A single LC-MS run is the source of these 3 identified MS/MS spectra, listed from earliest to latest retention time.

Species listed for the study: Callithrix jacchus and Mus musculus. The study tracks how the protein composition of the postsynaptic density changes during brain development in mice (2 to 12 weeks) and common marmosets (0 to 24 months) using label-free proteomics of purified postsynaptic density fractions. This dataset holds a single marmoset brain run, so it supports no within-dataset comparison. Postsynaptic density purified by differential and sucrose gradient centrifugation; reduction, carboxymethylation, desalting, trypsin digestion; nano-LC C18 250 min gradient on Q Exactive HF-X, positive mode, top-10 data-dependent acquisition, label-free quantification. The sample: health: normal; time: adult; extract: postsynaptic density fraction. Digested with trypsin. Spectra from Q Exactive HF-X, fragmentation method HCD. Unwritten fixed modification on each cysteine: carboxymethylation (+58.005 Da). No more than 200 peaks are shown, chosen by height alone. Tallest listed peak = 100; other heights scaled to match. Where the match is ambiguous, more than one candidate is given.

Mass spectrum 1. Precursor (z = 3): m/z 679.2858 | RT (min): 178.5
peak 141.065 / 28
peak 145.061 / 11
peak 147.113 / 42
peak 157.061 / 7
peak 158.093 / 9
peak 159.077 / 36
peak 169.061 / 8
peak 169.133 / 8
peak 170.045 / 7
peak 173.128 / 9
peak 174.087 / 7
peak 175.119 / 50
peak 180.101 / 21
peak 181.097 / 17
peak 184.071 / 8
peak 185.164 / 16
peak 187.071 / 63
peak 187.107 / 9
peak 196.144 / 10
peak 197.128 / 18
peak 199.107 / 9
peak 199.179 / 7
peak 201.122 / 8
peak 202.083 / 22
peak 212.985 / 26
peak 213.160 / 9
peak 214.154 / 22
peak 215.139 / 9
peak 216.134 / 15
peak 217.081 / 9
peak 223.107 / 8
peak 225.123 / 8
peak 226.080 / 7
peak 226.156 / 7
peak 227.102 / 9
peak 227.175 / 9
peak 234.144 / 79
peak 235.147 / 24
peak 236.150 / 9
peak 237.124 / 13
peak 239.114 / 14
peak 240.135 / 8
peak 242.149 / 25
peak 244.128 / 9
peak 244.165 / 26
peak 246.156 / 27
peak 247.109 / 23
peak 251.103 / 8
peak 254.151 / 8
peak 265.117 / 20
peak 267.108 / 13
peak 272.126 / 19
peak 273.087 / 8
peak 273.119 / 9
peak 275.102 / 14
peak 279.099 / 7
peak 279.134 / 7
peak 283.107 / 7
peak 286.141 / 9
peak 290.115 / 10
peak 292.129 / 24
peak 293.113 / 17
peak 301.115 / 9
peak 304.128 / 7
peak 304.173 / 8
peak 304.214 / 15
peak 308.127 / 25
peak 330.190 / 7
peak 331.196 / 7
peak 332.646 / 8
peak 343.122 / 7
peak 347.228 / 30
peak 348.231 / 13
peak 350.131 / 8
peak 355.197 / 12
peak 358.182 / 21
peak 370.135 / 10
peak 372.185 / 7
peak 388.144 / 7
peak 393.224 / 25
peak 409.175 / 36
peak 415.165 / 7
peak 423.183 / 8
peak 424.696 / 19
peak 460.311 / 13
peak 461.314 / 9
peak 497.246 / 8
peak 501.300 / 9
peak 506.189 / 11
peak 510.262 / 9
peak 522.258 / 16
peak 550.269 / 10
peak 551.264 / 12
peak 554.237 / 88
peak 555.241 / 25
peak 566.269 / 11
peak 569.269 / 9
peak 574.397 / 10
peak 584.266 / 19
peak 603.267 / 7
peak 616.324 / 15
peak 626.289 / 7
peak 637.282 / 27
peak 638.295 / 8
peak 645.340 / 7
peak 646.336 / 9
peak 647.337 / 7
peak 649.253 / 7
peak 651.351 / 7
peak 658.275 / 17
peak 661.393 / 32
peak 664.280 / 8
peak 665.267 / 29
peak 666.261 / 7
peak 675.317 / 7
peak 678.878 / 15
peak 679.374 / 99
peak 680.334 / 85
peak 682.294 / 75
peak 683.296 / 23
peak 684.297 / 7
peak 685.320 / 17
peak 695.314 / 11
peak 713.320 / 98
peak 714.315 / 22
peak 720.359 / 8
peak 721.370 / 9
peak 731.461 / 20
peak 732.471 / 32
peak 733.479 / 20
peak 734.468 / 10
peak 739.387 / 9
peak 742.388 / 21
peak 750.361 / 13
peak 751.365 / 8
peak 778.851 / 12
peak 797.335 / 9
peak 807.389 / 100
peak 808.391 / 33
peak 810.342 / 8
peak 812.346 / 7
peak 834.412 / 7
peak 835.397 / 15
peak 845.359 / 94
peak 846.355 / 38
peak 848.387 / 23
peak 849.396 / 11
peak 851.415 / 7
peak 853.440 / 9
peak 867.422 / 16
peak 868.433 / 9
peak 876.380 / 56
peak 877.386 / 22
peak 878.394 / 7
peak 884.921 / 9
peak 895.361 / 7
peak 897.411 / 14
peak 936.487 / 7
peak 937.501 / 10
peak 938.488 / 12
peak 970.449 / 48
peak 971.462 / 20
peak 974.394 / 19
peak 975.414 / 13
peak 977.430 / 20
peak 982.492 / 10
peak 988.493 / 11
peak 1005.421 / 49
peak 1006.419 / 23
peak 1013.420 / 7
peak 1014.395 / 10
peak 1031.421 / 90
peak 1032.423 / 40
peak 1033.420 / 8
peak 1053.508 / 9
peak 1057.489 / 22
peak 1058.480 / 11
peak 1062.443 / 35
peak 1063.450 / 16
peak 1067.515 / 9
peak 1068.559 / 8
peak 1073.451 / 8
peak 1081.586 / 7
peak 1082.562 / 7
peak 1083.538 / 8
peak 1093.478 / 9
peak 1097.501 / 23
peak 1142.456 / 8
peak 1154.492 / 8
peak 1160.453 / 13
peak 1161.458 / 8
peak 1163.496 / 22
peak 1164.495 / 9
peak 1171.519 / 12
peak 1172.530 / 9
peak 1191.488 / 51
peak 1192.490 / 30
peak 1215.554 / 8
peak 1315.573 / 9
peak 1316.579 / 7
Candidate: SGGRPEEYEGEYQCFAR 99%
Mods: only the fixed ones
Chemical formula: C86H122N24O32S
Bond coverage: 13 of 16
Assigned peaks: {"175.119": "y1+", "246.156": "y2+", "393.224": "y3+", "554.237": "y4+", "682.294": "y5+", "845.359": "y6+", "423.183": "y6++", "974.394": "y7+", "1031.421": "y8+", "1160.453": "y9+", "145.061": "b2+", "202.083": "b3+", "358.182": "b4+", "713.320": "b7+", "876.380": "b8+", "1005.421": "b9+", "1062.443": "b10+", "1191.488": "b11+", "158.093": "y1-NH3+", "665.267": "y5-NH3+", "1013.420": "y8-H2O+", "1014.395": "y8-NH3+", "1142.456": "y9-H2O+", "184.071": "b3-H2O+", "566.269": "b6-H2O+", "695.314": "b7-H2O+", "174.087": "a3+", "330.190": "a4+", "685.320": "a7+", "848.387": "a8+", "977.430": "a9+", "1163.496": "a11+", "350.131": "internal YEG", "555.241": "y4+ iso1", "683.296": "y5+ iso1", "684.297": "y5+ iso2", "846.355": "y6+ iso1", "849.396": "a8+ iso1", "877.386": "b8+ iso1", "878.394": "b8+ iso2", "1006.419": "b9+ iso1", "1032.423": "y8+ iso1", "1033.420": "y8+ iso2", "1063.450": "b10+ iso1", "1161.458": "y9+ iso1", "1164.495": "a11+ iso1", "1192.490": "b11+ iso1"}

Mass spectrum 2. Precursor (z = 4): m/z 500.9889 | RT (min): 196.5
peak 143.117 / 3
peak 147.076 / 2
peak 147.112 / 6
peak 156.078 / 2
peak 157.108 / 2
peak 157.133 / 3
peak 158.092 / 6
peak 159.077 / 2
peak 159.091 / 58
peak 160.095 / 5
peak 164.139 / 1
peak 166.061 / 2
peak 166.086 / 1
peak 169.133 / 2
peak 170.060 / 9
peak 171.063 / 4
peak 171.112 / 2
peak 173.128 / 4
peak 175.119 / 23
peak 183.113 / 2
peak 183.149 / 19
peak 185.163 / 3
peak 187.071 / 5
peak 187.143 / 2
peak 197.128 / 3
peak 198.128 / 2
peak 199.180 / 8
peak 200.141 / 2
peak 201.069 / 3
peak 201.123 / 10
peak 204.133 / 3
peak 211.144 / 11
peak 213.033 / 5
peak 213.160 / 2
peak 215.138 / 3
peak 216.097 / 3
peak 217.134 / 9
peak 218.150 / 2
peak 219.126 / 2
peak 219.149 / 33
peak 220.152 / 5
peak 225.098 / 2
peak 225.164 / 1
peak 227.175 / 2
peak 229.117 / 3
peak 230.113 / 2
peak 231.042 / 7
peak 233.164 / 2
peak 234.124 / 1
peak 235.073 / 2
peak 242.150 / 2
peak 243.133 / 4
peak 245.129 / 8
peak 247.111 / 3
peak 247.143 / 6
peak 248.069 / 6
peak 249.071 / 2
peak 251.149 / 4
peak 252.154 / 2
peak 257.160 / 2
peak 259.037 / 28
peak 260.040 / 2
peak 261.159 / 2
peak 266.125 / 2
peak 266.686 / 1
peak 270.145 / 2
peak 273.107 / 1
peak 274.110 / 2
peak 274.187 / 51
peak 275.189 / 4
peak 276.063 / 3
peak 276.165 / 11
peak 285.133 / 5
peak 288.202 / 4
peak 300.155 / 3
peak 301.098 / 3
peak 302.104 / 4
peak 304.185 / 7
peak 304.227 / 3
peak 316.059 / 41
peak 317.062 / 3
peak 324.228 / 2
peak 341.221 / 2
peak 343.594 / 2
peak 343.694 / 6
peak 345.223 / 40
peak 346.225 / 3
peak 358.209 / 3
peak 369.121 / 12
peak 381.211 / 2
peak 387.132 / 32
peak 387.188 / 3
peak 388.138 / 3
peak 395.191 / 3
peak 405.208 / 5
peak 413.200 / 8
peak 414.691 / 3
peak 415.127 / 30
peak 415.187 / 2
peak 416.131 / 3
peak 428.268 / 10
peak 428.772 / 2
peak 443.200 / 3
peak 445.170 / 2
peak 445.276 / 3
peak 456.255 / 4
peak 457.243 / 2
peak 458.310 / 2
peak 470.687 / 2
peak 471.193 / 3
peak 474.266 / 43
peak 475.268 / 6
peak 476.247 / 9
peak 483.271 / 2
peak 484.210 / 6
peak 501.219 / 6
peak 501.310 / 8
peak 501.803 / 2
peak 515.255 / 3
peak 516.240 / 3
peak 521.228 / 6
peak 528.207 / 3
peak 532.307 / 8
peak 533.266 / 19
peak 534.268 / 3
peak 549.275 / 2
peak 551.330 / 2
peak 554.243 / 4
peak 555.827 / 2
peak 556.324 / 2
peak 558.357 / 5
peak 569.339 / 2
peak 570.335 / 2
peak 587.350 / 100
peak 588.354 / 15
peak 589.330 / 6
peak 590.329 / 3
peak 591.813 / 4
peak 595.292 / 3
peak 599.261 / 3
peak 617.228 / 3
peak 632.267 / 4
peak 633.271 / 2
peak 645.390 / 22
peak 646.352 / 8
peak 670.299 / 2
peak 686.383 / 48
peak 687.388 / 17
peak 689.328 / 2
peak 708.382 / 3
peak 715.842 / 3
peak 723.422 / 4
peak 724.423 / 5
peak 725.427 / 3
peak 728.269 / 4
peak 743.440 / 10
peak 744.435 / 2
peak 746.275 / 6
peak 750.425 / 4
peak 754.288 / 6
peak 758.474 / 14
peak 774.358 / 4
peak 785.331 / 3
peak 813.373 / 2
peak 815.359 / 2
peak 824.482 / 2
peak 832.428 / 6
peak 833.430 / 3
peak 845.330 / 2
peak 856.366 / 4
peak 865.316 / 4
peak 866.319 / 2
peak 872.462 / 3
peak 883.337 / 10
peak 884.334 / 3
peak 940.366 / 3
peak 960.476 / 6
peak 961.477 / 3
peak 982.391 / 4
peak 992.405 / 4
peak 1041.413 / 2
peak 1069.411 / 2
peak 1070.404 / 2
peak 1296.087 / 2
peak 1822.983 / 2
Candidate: FVEPCRSDHWPLSDVR 99%
Mods: only the fixed ones
Chemical formula: C88H129N25O27S
Bond coverage: 9 of 15
Assigned peaks: {"175.119": "y1+", "274.187": "y2+", "476.247": "y4+", "589.330": "y5+", "686.383": "y6+", "343.694": "y6++", "872.462": "y7+", "813.373": "y13++", "247.143": "b2+", "992.405": "b8+", "157.108": "y1-H2O+", "158.092": "y1-NH3+", "257.160": "y2-NH3+", "230.113": "y4-NH3++", "219.149": "a2+", "413.200": "internal PLSD", "754.288": "internal PCRSDH", "159.091": "Imm-W", "160.095": "Imm-W iso1", "220.152": "a2+ iso1", "275.189": "y2+ iso1", "590.329": "y5+ iso1", "687.388": "y6+ iso1"}
Likely co-fragmented peptide: FPILSANIK, charge 2, m/z 501.80; its peaks: y1+ 147.112, b2+ 245.129, b3+ 358.209, y4+ 445.276, y5+ 532.307, y6+ 645.390, y7+ 758.474

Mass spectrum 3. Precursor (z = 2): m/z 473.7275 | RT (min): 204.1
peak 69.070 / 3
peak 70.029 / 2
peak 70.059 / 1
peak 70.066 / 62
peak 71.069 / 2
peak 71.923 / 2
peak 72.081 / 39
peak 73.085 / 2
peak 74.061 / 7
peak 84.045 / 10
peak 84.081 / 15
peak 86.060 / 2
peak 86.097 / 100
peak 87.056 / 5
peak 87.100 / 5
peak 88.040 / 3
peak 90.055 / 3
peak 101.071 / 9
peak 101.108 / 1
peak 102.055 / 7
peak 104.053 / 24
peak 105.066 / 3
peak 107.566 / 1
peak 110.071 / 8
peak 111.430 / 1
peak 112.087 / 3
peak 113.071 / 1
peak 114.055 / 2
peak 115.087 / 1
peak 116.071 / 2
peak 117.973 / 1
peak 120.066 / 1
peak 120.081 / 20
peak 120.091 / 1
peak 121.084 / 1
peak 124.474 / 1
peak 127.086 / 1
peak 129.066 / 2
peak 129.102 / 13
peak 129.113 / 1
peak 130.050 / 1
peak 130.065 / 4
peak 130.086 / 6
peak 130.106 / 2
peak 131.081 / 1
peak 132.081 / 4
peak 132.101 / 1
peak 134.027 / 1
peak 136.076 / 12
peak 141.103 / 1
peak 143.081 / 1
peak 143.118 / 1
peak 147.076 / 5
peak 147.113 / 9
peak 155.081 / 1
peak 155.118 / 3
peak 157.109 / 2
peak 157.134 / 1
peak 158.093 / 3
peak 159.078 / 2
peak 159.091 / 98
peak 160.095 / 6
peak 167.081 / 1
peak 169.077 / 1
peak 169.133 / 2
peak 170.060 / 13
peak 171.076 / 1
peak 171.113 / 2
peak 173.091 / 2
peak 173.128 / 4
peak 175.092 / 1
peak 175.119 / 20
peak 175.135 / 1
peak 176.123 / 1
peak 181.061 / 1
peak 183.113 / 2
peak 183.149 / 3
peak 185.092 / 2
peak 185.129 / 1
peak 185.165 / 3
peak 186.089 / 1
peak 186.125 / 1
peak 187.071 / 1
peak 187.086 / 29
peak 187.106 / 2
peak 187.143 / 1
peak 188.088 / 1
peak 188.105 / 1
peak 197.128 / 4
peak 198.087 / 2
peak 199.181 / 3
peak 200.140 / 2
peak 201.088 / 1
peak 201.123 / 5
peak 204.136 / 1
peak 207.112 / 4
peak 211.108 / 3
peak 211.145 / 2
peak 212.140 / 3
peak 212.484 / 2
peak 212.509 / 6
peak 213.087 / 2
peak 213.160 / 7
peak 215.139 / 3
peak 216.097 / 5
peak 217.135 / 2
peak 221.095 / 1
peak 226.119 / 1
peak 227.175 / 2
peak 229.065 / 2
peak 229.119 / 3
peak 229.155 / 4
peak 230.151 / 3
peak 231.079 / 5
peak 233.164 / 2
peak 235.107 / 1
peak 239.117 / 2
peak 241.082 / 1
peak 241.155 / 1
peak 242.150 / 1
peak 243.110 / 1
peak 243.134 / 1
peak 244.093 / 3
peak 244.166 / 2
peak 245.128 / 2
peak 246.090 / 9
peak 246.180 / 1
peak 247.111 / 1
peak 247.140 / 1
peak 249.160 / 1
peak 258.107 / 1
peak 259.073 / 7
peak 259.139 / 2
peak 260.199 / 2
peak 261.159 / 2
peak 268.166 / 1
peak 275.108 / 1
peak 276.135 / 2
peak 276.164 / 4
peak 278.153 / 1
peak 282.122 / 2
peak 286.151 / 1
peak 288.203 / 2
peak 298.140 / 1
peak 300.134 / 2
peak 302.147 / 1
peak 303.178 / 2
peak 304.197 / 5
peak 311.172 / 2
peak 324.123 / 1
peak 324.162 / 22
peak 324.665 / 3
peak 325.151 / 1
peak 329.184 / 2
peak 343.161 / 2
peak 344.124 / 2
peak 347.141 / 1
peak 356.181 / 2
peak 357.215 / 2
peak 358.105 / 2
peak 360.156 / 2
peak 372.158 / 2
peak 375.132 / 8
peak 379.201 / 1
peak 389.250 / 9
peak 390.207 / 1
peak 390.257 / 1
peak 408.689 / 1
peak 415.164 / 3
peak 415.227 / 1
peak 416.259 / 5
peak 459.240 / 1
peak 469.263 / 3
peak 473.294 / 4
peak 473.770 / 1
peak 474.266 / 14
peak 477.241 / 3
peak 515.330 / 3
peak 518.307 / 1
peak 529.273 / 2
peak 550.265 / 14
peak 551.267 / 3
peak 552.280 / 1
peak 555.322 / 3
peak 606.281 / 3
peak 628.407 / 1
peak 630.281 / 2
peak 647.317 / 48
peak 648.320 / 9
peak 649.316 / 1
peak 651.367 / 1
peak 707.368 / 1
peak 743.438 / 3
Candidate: [Acetyl]-AWPCITR 99%
Mods: acetylation on the N-terminus
Chemical formula: C42H63N11O12S
Bond coverage: 6 of 6
Assigned peaks: {"175.119": "y1+", "276.164": "y2+", "389.250": "y3+", "550.265": "y4+", "647.317": "y5+", "324.162": "y5++", "114.055": "b1+", "300.134": "b2+", "157.109": "y1-H2O+", "158.093": "y1-NH3+", "259.139": "y2-NH3+", "408.689": "y6-NH3++", "282.122": "b2-H2O+", "86.060": "a1+", "187.143": "internal IT-CO", "197.128": "internal IT-H2O", "215.139": "internal IT", "231.079": "internal PC-CO", "247.111": "internal CI-CO", "259.073": "internal PC", "275.108": "internal CI", "372.158": "internal PCI", "70.066": "Imm-P", "74.061": "Imm-T", "86.097": "Imm-L/I", "112.087": "Imm-R-NH3", "129.113": "Imm-R", "159.091": "Imm-W", "71.069": "Imm-P iso1", "87.100": "Imm-L/I iso1", "160.095": "Imm-W iso1", "176.123": "y1+ iso1", "324.665": "y5++ iso1", "390.257": "y3+ iso1", "551.267": "y4+ iso1", "648.320": "y5+ iso1"}